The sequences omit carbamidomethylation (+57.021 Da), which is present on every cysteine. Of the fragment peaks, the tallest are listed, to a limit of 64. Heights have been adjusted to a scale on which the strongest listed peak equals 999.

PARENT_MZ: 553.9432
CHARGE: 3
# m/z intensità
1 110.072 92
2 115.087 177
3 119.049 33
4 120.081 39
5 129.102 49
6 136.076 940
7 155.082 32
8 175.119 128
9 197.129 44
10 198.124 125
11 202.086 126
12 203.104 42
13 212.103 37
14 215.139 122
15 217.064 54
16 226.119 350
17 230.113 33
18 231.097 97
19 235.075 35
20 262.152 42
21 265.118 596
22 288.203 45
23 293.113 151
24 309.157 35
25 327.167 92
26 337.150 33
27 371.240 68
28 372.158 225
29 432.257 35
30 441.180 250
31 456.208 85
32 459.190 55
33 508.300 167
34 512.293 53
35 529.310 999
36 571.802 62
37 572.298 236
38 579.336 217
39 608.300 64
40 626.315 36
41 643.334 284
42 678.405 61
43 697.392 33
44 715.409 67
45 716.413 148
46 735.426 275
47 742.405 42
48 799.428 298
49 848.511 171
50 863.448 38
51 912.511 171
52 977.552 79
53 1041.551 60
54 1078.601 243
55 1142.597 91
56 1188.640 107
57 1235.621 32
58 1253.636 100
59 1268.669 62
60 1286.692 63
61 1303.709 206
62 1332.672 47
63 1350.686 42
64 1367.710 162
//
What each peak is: 175.119 = y1, 288.203 = y2, 572.298 = y4, 643.334 = y5, 742.405 = y6, 799.428 = y7, 912.511 = y8, 1041.551 = y9, 1142.597 = y10, 571.802 = y10²⁺, 1367.710 = y12, 293.113 = b2, 371.240 = y3-CH4SO, 508.300 = y4-CH4SO, 579.336 = y5-CH4SO, 678.405 = y6-CH4SO, 735.426 = y7-CH4SO, 848.511 = y8-CH4SO, 977.552 = y9-CH4SO, 1078.601 = y10-CH4SO, 1253.636 = y11-NH3, 1303.709 = y12-CH4SO, 1350.686 = y12-NH3, 372.158 = b3-H2O, 265.118 = a2, 198.124 = internal PQ-CO, 203.104 = internal TE-CO, 212.103 = internal QT-H2O, 226.119 = internal PQ, 230.113 = internal QT, 231.097 = internal TE, 309.157 = internal PQT-H2O, 327.167 = internal PQT, 456.208 = internal EPQT, 626.315 = internal PQTELG, 110.072 = immonium H, 136.076 = immonium Y
Possible identities:
1) YEPQTELGVAHM[Oxidation]LR | confident
Mods: oxidation on M12 | Monoisotopic mass: 1658.8086 Da | Error: -0.5 ppm | Order not shown by the fragments: Y1-E2, P3-Q4, H11-M12

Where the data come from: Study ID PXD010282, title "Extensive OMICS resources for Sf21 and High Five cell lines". Species listed for the study: Spodoptera frugiperda and Trichoplusia ni. The digest was prepared with trypsin. Charge deconvolution was applied to those fragments whose charge was readable.